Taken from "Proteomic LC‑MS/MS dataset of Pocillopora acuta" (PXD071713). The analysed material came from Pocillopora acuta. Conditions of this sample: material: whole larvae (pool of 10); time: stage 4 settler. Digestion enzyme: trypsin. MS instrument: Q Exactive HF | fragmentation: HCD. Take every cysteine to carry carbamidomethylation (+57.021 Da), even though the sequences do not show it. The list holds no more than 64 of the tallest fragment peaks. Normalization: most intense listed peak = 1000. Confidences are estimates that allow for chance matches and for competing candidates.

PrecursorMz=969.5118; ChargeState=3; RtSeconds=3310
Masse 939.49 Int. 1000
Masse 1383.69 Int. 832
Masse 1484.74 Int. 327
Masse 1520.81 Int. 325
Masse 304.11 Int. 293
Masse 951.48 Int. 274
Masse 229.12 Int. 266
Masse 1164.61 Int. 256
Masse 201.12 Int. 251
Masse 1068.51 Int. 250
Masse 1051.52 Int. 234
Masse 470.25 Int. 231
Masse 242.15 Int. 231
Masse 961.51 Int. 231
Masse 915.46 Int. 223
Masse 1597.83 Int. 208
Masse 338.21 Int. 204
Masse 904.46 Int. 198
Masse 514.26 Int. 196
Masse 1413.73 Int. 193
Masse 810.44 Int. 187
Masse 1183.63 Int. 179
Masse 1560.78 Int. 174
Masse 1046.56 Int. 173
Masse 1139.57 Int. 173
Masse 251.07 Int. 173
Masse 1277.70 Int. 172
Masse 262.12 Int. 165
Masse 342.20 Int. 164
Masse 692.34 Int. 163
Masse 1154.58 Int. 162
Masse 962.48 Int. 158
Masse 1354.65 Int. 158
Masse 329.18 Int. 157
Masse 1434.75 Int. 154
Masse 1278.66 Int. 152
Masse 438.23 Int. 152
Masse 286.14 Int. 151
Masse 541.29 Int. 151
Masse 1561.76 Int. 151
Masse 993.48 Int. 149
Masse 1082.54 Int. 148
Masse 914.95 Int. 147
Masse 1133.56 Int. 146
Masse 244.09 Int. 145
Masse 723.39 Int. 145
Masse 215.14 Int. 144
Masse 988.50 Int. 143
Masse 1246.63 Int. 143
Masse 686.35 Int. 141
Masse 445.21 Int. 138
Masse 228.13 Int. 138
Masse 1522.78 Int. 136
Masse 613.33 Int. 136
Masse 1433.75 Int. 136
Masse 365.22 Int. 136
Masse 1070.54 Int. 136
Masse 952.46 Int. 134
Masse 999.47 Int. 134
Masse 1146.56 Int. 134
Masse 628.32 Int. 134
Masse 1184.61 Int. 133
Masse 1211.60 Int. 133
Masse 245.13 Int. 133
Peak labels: 939.49 -> y9 | 1383.69 -> y13 | 1484.74 -> y14 | 229.12 -> b2 | 201.12 -> a2 | 1068.51 -> y10 | 1051.52 -> y10-NH3 | 470.25 -> b4 | 1597.83 -> y15 | 810.44 -> b8-H2O | 1183.63 -> y23++ | 1139.57 -> y11 | 342.20 -> b3 | 541.29 -> b5 | 445.21 -> int(PFAE) | 228.13 -> y4-NH3++
Sequence: DLLQASSIPLATVITPFAEPGPSEPSLR
ID confidence: probable, 90%
Calculated mass: 2905.5437 Da
Error: -10.4 ppm
Explained intensity: 37%
Cleavages seen: 10 of 27
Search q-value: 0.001
Protein: VWFA domain-containing protein (pdam_00022873, A0A3M6UNX9)
Measured neutral mass: 2905.514 Da